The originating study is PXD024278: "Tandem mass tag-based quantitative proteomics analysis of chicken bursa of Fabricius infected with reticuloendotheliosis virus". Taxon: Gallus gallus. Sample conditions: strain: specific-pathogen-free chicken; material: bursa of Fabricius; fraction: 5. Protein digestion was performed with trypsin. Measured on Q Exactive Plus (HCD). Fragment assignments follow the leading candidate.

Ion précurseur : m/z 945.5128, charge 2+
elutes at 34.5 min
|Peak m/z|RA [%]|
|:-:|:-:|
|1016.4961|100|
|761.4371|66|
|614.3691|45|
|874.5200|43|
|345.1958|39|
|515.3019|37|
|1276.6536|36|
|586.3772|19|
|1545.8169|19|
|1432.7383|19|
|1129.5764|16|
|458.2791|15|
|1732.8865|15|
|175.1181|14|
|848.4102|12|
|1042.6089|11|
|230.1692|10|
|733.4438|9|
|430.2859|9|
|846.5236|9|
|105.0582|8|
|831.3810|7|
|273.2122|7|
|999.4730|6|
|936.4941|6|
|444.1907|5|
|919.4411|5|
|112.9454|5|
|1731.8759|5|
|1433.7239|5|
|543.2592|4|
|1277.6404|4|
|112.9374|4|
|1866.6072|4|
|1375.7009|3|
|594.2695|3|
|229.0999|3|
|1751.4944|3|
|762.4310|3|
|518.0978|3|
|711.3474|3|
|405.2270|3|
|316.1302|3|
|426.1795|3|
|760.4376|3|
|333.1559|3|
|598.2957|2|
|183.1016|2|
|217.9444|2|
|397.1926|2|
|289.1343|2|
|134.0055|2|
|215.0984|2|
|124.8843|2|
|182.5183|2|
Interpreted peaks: 175.1181 [y1]; 405.2270 [y3]; 848.4102 [y7]; 919.4411 [y8]; 1016.4961 [y9]; 1129.5764 [y10]; 1276.6536 [y11]; 1432.7383 [y13]; 1545.8169 [y14]; 345.1958 [b1]; 458.2791 [b2]; 515.3019 [b3]; 614.3691 [b4]; 761.4371 [b5]; 874.5200 [b6]; 1042.6089 [b8]; 289.1343 [y2-NH3]; 831.3810 [y7-NH3]; 999.4730 [y9-NH3]; 430.2859 [a2]; 586.3772 [a4]; 733.4438 [a5]; 846.5236 [a6]; 229.0999 [internal-PM]; 316.1302 [internal-PMS]; 444.1907 [internal-PMSQ]; 543.2592 [internal-PMSQV]; 230.1692 [intact tag]
Rank 1: (tmt)-DLGVFIPAPMSQVMR (confident)
Theoretical neutral mass: 1889.0106 Da; Precursor error: +0.2 ppm; Explained intensity: 84%; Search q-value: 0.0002; Observed mass: 1889.011 Da; Order taken from the database: P9-Q12, V13-M14